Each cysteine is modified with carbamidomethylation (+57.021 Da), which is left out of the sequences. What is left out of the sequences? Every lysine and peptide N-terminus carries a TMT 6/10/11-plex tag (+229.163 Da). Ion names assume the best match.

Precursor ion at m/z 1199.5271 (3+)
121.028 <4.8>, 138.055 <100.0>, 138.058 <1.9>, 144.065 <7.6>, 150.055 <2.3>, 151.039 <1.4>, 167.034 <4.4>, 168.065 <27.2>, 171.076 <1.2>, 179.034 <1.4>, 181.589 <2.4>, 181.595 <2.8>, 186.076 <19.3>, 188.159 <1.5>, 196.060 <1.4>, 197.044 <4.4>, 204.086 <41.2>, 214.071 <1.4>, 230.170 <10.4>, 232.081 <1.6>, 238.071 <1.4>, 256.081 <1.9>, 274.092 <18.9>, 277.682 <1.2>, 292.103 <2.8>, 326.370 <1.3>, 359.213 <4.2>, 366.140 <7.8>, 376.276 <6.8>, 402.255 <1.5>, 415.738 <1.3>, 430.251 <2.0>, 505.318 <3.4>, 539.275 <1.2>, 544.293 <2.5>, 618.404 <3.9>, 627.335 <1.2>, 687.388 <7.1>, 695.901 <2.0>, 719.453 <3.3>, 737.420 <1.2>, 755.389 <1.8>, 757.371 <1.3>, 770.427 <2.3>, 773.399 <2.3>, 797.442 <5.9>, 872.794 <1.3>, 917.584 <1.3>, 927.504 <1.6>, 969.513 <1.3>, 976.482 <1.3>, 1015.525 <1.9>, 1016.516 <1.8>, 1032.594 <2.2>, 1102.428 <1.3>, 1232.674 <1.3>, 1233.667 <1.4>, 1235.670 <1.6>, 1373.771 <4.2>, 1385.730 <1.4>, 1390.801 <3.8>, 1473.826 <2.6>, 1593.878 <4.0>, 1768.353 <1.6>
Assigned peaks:
376.28	y1 +K
505.32	y2 +E
618.40	y3 +L
719.45	y4 +T
1032.59	y7 +ANQ
359.21	b1 +E
430.25	b2 +A
544.29	b3 +N
773.40	b5 +QT
1015.53	b7 +LE
755.39	b5-H2O
402.26	a2
138.06	ox HexNAc fragment
144.07	ox HexNAc fragment
168.07	ox HexNAc-2H2O
186.08	ox HexNAc-H2O
204.09	ox HexNAc
274.09	ox NeuAc-H2O
292.10	ox NeuAc
366.14	ox HexHexNAc
695.90	Y0++
797.44	Y1++
1390.80	Y0
1593.88	Y1
230.17	whole tag
Candidate: EAN[Glycan:HexNAc4Hex5NeuAc2]QTLEK isolated at M+1, probability 0.90
Monoisotopic mass: 3594.5594 Da; Bonds covered: 7 of 7; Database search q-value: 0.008; Observed mass: 3595.559 Da (M+1 peak); Stretches of unproven order: none

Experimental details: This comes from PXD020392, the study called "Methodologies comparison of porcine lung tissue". The specimen is from Sus scrofa domesticus. The sample: material: lung tissue; tmt mix: control and hydrogen sulfide inhalation lung samples; fraction: fraction 4. Protease used: trypsin. Setup: Orbitrap Fusion Lumos, HCD.